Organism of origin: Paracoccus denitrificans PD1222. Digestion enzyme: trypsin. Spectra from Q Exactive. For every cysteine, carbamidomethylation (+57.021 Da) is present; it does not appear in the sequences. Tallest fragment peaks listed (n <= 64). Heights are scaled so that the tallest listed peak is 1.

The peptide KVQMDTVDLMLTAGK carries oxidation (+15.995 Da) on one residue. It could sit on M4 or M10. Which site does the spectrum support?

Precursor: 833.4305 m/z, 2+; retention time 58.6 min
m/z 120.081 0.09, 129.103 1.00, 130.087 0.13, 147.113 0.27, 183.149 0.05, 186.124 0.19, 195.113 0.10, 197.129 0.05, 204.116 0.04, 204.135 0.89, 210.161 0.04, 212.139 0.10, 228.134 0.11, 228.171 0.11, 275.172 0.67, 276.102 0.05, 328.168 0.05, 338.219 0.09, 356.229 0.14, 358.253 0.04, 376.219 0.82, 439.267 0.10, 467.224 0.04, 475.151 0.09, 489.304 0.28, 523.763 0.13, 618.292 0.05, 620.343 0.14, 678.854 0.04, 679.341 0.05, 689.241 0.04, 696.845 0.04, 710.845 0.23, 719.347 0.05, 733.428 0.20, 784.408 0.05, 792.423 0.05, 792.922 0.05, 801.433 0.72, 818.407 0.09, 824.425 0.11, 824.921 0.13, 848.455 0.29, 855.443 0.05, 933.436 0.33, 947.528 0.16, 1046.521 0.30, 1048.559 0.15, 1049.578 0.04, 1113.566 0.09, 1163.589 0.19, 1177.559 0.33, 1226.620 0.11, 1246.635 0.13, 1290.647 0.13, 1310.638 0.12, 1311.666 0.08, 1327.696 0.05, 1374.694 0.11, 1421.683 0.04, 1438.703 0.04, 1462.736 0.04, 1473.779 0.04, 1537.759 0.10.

M4, not M10, is consistent with y8+ at 848.455, b8+ at 933.436 and b9+ at 1046.521. Localized to M4: KVQM[Oxidation]DTVDLMLTAGK.

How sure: confident
Annotated peaks:
| m/z | ion |
|---|---|
| 147.113 | y1+ |
| 204.135 | y2+ |
| 275.172 | y3+ |
| 376.219 | y4+ |
| 489.304 | y5+ |
| 620.343 | y6+ |
| 733.428 | y7+ |
| 848.455 | y8+ |
| 947.528 | y9+ |
| 1163.589 | y11+ |
| 1310.638 | y12+ |
| 1438.703 | y13+ |
| 1537.759 | y14+ |
| 228.171 | b2+ |
| 356.229 | b3+ |
| 618.292 | b5+ |
| 719.347 | b6+ |
| 818.407 | b7+ |
| 933.436 | b8+ |
| 467.224 | b8++ |
| 1046.521 | b9+ |
| 523.763 | b9++ |
| 1177.559 | b10+ |
| 1290.647 | b11+ |
| 1462.736 | b13+ |
| 129.103 | y1-H2O+ |
| 130.087 | y1-NH3+ |
| 186.124 | y2-H2O+ |
| 1246.635 | y12-CH4SO+ |
| 1374.694 | y13-CH4SO+ |
| 710.845 | y13-H2O++ |
| 210.161 | b2-H2O+ |
| 338.219 | b3-H2O+ |
| 439.267 | b4-CH4SO+ |
| 1113.566 | b10-CH4SO+ |
| 1327.696 | b12-CH4SO+ |
| 801.433 | precursor-CH4SO++ |
| 824.425 | precursor-H2O++ |
| 824.921 | precursor-NH3++ |
| 228.134 | internal VQ |
| 276.102 | internal QM[Oxidation] |